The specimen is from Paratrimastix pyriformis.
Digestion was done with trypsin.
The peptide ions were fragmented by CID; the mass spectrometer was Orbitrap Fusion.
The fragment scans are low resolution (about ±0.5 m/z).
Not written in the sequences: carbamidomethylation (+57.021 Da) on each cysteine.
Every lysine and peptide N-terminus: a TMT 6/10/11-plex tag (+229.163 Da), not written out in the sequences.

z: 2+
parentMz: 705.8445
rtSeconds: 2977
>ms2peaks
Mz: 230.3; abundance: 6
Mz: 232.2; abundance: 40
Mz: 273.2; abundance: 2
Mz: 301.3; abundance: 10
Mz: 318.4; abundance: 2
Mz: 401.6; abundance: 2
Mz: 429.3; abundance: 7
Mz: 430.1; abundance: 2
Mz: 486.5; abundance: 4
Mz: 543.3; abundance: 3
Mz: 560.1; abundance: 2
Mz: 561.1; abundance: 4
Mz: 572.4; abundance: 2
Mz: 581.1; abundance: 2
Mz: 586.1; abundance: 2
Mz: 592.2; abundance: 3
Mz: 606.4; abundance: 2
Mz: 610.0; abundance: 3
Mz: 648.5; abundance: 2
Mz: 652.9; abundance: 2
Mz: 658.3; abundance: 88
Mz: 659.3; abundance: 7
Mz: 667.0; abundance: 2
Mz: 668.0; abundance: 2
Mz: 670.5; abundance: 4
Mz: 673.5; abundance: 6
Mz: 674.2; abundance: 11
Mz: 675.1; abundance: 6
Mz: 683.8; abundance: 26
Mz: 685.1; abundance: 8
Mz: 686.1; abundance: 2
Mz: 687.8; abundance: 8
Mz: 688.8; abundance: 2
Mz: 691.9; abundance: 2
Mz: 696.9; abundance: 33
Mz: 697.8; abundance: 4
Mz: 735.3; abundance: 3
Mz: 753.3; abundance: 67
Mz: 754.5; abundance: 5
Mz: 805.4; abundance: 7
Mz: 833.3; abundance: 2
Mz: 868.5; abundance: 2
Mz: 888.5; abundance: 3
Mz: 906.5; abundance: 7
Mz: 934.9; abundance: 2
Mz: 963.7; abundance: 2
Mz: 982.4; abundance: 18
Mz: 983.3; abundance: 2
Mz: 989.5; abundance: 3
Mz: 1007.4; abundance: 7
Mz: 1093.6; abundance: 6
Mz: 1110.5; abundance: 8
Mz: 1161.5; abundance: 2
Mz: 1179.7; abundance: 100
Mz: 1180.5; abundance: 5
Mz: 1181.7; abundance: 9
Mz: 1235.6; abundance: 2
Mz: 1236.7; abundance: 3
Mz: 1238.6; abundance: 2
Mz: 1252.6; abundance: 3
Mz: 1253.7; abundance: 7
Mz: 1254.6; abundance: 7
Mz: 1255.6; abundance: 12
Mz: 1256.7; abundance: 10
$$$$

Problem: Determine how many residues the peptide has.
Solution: The peptide has 12 residues.

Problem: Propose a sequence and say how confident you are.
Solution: {"AQGGDFTTGDGR": "99%"}

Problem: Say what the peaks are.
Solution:
1179.7 → b(10)
658.3 → b(5)
753.3 → y(7)
232.2 → y(2)
696.9 → precursor-H2O 2+
982.4 → y(10)
301.3 → b(1)
1110.5 → y(11)
805.4 → b(6)
1007.4 → b(8)
659.3 → b(5) isotope
906.5 → b(7)
429.3 → b(2)
1180.5 → b(10) isotope
1236.7 → b(11)
543.3 → b(4)
888.5 → b(7)-H2O
735.3 → y(7)-H2O
989.5 → b(8)-H2O
1161.5 → b(10)-H2O
430.1 → b(2) isotope
273.2 → a(1)
983.3 → y(10) isotope

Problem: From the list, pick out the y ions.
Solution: y2, y7, y10 and y11.

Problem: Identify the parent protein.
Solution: peptidylprolyl isomerase (PAPYR_6944, A0ABQ8UJG5), residues 69 to 80.

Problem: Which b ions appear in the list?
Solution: b1, b2, b4, b5, b6, b7, b8, b10 and b11.